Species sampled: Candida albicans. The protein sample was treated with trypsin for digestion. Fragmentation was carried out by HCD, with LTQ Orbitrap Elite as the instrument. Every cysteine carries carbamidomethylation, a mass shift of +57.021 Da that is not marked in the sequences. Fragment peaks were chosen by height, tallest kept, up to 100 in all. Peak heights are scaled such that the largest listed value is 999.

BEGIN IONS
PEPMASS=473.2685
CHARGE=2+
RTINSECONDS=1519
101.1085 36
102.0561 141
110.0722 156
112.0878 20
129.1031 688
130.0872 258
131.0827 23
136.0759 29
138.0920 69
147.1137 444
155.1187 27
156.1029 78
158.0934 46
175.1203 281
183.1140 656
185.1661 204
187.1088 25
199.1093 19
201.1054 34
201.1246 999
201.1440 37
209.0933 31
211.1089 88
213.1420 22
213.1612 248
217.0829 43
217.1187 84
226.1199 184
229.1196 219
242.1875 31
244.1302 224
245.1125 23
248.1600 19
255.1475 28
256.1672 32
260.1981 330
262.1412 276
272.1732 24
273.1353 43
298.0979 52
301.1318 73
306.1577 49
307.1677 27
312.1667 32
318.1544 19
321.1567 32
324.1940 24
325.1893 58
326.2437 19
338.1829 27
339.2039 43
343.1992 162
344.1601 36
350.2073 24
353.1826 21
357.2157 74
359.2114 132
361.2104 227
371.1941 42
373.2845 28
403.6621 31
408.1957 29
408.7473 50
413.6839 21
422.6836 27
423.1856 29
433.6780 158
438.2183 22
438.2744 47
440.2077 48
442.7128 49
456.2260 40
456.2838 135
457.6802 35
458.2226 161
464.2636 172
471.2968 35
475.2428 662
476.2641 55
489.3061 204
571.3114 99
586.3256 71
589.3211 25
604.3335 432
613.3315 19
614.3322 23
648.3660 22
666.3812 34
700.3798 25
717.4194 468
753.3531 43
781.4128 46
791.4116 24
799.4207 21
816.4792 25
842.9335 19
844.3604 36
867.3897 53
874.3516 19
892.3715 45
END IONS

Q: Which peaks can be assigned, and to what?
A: {"101.1085": "imm K", "102.0561": "a1", "129.1031": "y1-18", "130.0872": "y1-17", "147.1137": "y1", "185.1661": "int VI-28", "201.1246": "a2", "211.1089": "b2-18", "213.1612": "int VI", "229.1196": "b2", "244.1302": "y2-18", "245.1125": "y2-17", "262.1412": "y2", "324.1940": "b3-18", "343.1992": "y3-18", "350.2073": "y6-18^2+", "357.2157": "int IDK", "359.2114": "y6^2+", "361.2104": "y3", "408.7473": "y7^2+", "456.2838": "int VIDK", "464.2636": "p-18^2+", "471.2968": "y4-18", "489.3061": "y4", "586.3256": "y5-18", "604.3335": "y5", "666.3812": "b6-18", "717.4194": "y6", "781.4128": "b7-18", "799.4207": "b7"}

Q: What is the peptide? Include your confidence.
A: EVIDKVDK
Chance of being right: 0.99

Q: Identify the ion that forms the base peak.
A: The peak at m/z 201.1246 is the ion a2, which here means the first 2 residues (EV), charge 1+, minus CO.

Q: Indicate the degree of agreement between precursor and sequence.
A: The theoretical value, m/z 473.2662, yields a relative error of +4.8 ppm.